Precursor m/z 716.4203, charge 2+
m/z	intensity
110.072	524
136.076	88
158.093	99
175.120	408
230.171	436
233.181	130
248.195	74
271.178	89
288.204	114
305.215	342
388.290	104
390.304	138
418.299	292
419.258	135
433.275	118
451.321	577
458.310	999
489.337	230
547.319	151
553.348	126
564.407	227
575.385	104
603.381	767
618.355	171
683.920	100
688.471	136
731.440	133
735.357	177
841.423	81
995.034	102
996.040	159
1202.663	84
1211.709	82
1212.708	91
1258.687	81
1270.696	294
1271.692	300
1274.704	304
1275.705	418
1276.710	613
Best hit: [+304.2071]-NQALQDGLLR (confidence 0.99)
Mods: a TMTpro tag on the N-terminus
Chemical formula: C55[13C]7H107N17[15N]2O19
Precursor mass error: +6.6 ppm
Share of listed intensity explained: 28%
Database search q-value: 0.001
Protein's organism: Mus musculus
Precursor neutral mass: 1430.826 Da
Order taken from the database: Q5-D6, G7-L8
Marked peaks: 458.310 is y(4) | 175.120 is y(1) | 305.215 is whole tag | 618.355 is b(3) | 547.319 is b(2) | 419.258 is b(1) | 731.440 is b(4) | 288.204 is y(2) | 158.093 is y(1)-NH3 | 271.178 is y(2)-NH3

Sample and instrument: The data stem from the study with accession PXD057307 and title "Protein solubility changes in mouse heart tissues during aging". The sample is from Mus musculus. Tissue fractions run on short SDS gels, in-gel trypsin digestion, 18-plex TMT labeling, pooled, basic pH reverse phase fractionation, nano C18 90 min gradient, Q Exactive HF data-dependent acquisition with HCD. Peptides were produced with trypsin as the protease. These are HCD spectra acquired on Q Exactive HF.